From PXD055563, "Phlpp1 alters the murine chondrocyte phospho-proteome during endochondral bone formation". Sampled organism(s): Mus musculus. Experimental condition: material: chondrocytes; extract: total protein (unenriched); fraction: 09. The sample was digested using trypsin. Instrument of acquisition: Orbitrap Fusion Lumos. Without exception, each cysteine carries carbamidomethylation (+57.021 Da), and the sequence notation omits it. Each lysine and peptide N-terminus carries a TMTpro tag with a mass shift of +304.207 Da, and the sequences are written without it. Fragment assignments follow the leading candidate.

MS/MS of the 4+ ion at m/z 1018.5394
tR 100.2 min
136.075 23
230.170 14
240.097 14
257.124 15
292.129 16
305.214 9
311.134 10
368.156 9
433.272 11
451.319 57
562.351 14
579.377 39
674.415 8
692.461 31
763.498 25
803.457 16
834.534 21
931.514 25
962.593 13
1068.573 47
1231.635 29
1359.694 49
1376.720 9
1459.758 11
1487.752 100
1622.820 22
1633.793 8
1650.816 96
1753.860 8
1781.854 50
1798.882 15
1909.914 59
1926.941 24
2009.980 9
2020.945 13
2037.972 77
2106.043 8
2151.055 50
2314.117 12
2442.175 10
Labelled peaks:
y1	451.319
y2	579.377
y3	692.461
y4	763.498
y5	834.534
y6	962.593
b1	433.272
b3	674.415
b4	803.457
b5	931.514
b6	1068.573
b7	1231.635
b8	1359.694
b9	1487.752
b10	1650.816
b11	1781.854
b12	1909.914
b13	2037.972
b14	2151.055
b15	2314.117
b16	2442.175
y2-NH3	562.351
b10-NH3	1633.793
b13-NH3	2020.945
a9	1459.758
a10	1622.820
a11	1753.860
a13	2009.980
internal QQ	257.124
internal YQ	292.129
immonium Y	136.075
whole tag	305.214
Best hit: QLQEQHYQQYMQQLYQVQLAQQQAALQK
Confidence: firm, 99%
Could also be: none
Modifications: only the fixed ones
Formula: C168[13C]14H286N46[15N]4O53S
Error: -0.2 ppm
Bond coverage: 21 of 27
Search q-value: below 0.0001
Organism: Mus musculus
Observed mass: 4070.128 Da